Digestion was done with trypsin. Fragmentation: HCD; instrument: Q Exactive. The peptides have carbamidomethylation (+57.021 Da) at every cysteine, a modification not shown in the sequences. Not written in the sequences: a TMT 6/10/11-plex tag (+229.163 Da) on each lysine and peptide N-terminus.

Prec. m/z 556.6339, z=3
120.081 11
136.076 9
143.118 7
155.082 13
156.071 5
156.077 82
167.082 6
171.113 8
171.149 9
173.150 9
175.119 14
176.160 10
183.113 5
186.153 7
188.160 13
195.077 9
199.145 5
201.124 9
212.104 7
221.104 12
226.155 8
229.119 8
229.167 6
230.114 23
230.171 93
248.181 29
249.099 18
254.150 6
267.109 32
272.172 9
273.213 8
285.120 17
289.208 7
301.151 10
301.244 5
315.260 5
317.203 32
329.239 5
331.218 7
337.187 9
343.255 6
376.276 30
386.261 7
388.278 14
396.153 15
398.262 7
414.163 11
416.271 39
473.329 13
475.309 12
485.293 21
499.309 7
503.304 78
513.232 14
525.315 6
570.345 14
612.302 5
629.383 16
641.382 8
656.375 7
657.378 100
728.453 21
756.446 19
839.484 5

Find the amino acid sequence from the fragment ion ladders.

The neutral mass is 1666.880 Da for the 3+ precursor at m/z 556.6339.

For the y series, read from the C-terminus and start from water plus a proton (19.018):
y1 156.077: +137.059 = H
y2 285.120: +129.043 = E
y3 414.163: +129.043 = E
y4 513.232: +99.069 = V
y5 612.302: +99.070 = V
End of the y ladder to MH+: 1055.59 = an open gap

Series: b; read from: N-terminus; start: a proton (1.007):
b1 317.203: +316.196 = S with the terminal +229.16
b2 416.271: +99.068 = V
b3 503.304: +87.033 = S
b5 657.378: +154.074 = a gap that fits G + P (order open)
b6 756.446: +99.068 = V

From b 756.446, y 612.302 and the neutral mass: 300.15 = an open gap

Together the steps give SVS[154.074]V[300.15]VVEEH, with each open stretch written as its mass.

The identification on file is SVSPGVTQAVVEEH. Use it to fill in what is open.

154.074: PG, 154.074 by calculation
300.15: TQA, 300.143 by calculation
The peptide's calculated mass is 1666.873 Da.

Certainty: 0.99
Annotated peaks:
  156.077 y1
  285.120 y2
  414.163 y3
  513.232 y4
  612.302 y5
  317.203 b1
  416.271 b2
  503.304 b3
  657.378 b5
  756.446 b6
  267.109 y2-H2O
  396.153 y3-H2O
  398.262 b2-H2O
  485.293 b3-H2O
  839.484 b7-H2O
  289.208 a1
  388.278 a2
  475.309 a3
  629.383 a5
  728.453 a6
  143.118 int AV-CO
  155.082 int PG
  171.113 int AV
  171.149 int VV-CO
  183.113 int VT-H2O
  199.145 int VV
  201.124 int VT
  212.104 int TQ-H2O
  229.119 int VE
  230.114 int TQ
  254.150 int PGV
  301.151 int TQA
  230.171 cleaved tag